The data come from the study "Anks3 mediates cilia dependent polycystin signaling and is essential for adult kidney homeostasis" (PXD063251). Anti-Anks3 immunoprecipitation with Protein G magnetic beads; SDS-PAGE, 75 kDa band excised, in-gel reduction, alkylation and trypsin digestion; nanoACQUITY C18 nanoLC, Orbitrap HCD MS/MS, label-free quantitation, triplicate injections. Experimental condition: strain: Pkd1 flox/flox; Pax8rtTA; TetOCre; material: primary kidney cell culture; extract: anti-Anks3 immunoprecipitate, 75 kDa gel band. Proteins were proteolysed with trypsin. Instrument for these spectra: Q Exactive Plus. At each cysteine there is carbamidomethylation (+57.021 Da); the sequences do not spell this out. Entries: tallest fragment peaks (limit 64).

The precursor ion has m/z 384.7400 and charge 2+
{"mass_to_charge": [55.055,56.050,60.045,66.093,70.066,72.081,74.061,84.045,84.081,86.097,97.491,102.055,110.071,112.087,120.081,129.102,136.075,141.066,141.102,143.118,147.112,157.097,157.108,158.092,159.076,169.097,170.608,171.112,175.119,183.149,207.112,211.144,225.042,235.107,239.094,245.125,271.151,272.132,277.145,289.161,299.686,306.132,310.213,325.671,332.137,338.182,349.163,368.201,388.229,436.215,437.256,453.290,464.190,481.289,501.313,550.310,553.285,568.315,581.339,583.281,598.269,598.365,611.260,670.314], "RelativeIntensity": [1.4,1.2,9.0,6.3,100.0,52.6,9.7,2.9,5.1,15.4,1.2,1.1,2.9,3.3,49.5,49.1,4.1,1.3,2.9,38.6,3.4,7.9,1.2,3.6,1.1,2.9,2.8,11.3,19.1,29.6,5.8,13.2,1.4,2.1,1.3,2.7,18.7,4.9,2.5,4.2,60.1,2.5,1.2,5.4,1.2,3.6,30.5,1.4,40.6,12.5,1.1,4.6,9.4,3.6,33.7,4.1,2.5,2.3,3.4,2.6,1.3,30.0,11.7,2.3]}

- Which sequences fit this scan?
  AVPLVNR 0.98

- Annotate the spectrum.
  {"70.066": "immonium P", "72.081": "immonium V", "86.097": "immonium L/I", "112.087": "immonium R-NH3", "143.118": "a2", "157.108": "y1-H2O", "158.092": "y1-NH3", "171.112": "b2", "175.119": "y1", "183.149": "int. PL-CO", "211.144": "int. PL", "271.151": "y2-H2O", "272.132": "y2-NH3", "289.161": "y2", "299.686": "y5(2+)", "310.213": "int. VPL", "388.229": "y3", "501.313": "y4", "581.339": "y5-NH3", "598.365": "y5"}

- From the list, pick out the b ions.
  b2.